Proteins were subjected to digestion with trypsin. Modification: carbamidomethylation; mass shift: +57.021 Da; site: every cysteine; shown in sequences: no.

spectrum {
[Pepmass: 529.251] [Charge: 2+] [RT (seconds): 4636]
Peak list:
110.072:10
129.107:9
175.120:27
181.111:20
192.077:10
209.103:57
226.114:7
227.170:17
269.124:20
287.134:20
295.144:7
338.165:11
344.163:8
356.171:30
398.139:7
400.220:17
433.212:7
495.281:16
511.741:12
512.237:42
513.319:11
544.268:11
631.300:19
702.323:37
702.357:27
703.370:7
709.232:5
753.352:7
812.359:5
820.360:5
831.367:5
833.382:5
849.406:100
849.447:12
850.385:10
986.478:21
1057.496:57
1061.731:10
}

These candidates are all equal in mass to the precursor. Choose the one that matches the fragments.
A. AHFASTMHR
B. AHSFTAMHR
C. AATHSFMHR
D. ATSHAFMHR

Candidate A.

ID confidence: 99%
Peak assignments: 110.072 is imm(H); 175.120 is y1; 181.111 is a2; 209.103 is b2; 338.165 is b3-18; 356.171 is b3; 544.268 is y4; 631.300 is y5; 702.323 is y6; 849.406 is y7; 986.478 is y8; 1057.496 is parent